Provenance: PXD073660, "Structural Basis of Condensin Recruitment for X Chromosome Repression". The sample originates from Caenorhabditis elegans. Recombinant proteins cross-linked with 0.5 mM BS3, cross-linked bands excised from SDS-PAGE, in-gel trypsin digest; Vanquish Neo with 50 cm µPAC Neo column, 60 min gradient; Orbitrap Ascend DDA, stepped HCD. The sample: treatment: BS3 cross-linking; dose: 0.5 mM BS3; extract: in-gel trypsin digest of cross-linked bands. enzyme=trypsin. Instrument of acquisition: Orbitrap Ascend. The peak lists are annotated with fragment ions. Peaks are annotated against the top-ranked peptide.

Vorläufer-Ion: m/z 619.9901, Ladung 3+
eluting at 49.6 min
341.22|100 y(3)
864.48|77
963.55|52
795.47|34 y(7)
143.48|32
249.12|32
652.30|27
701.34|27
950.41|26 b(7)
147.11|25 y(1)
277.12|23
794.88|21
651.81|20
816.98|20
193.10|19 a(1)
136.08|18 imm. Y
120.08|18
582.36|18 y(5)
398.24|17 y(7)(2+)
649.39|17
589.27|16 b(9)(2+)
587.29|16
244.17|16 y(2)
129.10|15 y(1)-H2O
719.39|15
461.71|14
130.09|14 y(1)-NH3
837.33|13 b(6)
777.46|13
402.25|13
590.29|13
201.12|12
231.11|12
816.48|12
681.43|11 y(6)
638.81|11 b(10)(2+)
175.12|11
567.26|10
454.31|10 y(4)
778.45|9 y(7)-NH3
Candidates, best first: {"(cam)-YDEKEDLLNVQIPPK": "speculative, 30%", "YDEK(cam)EDLLNVQIPPK": "speculative, 15%", "YD(cam)EKEDLLNVQIPPK": "speculative, 10%", "YDEKED(cam)LLNVQIPPK": "speculative, 5%", "none of these": "tentative, 40%"}
Neutral mass: 1856.948 Da